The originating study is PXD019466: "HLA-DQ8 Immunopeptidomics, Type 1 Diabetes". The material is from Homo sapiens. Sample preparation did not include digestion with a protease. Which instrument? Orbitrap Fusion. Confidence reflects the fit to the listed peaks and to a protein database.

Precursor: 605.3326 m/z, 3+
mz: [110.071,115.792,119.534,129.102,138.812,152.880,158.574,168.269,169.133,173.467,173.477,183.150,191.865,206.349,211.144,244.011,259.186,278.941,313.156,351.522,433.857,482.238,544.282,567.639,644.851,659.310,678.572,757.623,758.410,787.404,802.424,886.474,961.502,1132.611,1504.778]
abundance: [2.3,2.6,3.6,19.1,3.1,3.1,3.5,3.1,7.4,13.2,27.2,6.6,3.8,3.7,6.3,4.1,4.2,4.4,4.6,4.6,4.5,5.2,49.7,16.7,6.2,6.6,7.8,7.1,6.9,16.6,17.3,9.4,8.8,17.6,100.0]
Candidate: LPVSEGVFVVKDPNGRT (prob. 99%)
Modifications: none
Calculated mass: 1812.9734 Da
Explained intensity: 62%
Bonds covered: 9 of 16
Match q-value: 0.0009
Protein match: Lysosomal alpha-mannosidase (MAN2B1, O00754)
Observed mass: 1812.976 Da
Peaks accounted for:
- 1504.778: y14
- 544.282: y5
- 1132.611: y10
- 802.424: y15++
- 567.639: y16+++
- 787.404: y7
- 886.474: y8
- 183.150: a2
- 659.310: y6
- 211.144: b2
- 644.851: y12++